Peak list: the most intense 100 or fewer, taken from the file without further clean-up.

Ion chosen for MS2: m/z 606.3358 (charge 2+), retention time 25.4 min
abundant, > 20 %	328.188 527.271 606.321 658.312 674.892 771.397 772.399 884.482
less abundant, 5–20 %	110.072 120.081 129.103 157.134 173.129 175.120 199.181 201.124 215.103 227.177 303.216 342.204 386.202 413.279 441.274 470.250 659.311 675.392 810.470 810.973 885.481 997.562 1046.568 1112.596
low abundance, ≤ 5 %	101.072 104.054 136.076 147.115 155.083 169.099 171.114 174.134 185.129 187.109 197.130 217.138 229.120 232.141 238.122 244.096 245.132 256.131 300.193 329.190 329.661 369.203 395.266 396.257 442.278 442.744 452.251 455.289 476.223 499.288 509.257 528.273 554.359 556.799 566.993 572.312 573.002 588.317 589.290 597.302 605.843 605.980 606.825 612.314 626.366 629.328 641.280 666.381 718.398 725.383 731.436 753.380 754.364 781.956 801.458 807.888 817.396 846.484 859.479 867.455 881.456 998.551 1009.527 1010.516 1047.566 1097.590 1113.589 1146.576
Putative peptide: VDLIIMGTHGR
Assignment confidence: 99%
Modifications: none
Theoretical neutral mass: 1210.6492 Da
Precursor error: +6.4 ppm
Backbone bonds with an ion: 10 of 10
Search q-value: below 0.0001
Source protein: Universal stress protein (DVU_1030, Q72D99)
Organism: Nitratidesulfovibrio vulgaris
Peak assignments: 104.054 immonium M | 110.072 immonium H | 175.120 y1 | 187.109 a2 | 199.181 internal LI-CO | 201.124 internal DL-CO | 215.103 b2 | 217.138 internal IM-CO | 227.177 internal LI | 229.120 internal DL | 232.141 y2 | 245.132 internal IM | 300.193 a3 | 328.188 b3 | 329.190 b3 iso1 | 329.661 y6++ | 342.204 internal DLI | 369.203 y3 | 386.202 y7++ | 413.279 a4 | 441.274 b4 | 442.278 b4 iso1 | 442.744 y8++ | 455.289 internal DLII | 470.250 y4 | 499.288 y9++ | 509.257 y5-H2O | 527.271 y5 | 528.273 y5 iso1 | 554.359 b5 | 556.799 y10++ | 641.280 y6-NH3 | 658.312 y6 | 659.311 y6 iso1 | 753.380 y7-H2O | 754.364 y7-NH3 | 771.397 y7 | 772.399 y7 iso1 | 867.455 y8-NH3 | 884.482 y8 | 885.481 y8 iso1 | 997.562 y9 | 1112.596 y10

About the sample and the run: The study's record names Nitratidesulfovibrio vulgaris str. Hildenborough and Methanococcus maripaludis S2. Conditions of this sample: material: whole cells; medium: CCMA medium, anaerobic, 37 °C; time: stationary phase. The proteins had been digested by trypsin. MS/MS on Orbitrap Exploris 480, fragmentation by HCD.